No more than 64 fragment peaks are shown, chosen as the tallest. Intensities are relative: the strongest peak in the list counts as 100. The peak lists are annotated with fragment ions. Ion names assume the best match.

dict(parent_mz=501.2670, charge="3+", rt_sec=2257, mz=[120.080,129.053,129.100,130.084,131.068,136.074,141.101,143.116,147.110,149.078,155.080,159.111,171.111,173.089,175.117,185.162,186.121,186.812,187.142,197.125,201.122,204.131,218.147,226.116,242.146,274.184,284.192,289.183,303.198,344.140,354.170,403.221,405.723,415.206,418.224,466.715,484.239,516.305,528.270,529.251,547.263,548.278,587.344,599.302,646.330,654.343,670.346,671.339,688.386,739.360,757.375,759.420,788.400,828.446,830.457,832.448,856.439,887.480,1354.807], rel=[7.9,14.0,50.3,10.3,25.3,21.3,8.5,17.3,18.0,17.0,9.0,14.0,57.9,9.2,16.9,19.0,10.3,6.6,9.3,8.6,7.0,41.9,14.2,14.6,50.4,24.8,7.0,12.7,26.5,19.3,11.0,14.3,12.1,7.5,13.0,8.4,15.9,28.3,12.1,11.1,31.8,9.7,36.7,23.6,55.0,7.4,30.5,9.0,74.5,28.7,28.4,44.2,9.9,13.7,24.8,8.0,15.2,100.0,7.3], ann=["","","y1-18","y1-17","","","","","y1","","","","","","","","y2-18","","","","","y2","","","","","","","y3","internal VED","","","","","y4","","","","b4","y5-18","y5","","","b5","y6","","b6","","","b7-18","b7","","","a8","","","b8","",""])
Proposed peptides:
  LREEAASVVEDVGK [99%]
Monoisotopic mass: 1500.7784 Da
Matched intensity: 35%
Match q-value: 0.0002
Measured neutral mass: 1500.779 Da
Apparently also in the isolation window: IGAATALEVR, charge 2, m/z 500.79; its peaks: b2 171.111, y1 175.117, b3 242.146, y2 274.184, y3 403.221, y4 516.305, y5 587.344, y6 688.386, y7 759.420, y8 830.457, y9 887.480

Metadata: The sample was sourced from Arabidopsis thaliana. Enzyme: trypsin. Instrument: Orbitrap Exploris 480, HCD.